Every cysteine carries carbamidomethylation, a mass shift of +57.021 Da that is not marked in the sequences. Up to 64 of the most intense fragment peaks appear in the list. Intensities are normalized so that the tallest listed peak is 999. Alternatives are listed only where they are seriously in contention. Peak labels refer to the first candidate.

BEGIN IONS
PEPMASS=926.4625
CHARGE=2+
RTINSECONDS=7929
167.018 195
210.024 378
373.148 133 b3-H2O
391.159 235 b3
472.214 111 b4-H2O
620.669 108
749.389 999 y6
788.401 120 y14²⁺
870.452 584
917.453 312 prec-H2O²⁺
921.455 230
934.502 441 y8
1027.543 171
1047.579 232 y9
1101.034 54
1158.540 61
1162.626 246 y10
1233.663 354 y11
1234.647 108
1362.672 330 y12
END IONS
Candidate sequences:
1. EFNVEAN[+0.9840]IGKPQVSYR - 90%
Monoisotopic mass: 1850.9163 Da
Intensity explained: 65%
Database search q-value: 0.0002
From protein: Elongation factor G 1 (fusA, Q88QN8)
Position in protein: 485-500
Organism: Pseudomonas putida
Neutral mass: 1850.910 Da

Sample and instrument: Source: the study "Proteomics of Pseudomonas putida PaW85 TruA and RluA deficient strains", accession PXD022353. In terms of species, the sample is from Pseudomonas putida KT2440. Recorded for this sample: strain: PaW85 (KT2440 isogenic); material: whole cells; genotype: truA deletion; medium: M9 glucose + casamino acids; time: mid-log phase. Peptides were produced with trypsin as the protease. Source instrument: LTQ Orbitrap XL.